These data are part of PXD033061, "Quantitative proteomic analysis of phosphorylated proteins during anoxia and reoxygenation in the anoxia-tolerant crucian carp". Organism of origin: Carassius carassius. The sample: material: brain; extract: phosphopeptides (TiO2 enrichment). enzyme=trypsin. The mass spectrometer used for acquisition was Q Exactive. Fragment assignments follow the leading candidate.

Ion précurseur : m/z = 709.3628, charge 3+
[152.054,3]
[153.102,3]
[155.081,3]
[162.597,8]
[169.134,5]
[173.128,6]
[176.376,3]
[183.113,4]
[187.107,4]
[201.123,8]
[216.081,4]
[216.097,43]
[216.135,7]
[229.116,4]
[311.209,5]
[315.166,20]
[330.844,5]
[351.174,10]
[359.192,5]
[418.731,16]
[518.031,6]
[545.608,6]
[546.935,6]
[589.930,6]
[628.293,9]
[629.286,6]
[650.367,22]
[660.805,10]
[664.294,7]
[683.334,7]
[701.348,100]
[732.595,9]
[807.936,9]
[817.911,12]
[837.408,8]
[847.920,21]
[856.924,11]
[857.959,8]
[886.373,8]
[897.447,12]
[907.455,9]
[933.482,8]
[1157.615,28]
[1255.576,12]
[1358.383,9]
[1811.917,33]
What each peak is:
y11	1255.58
y11^2+	628.29
y15^2+	856.92
y16	1811.92
b2	216.10
b3	315.17
y11-98	1157.62
y12-18^2+	683.33
y15-98^2+	807.94
y15-18^2+	847.92
y16-18^2+	897.45
Ranked matches: {"TNVVELSKPPLAHRNS(+79.97)NGL": "tentative, 60%"}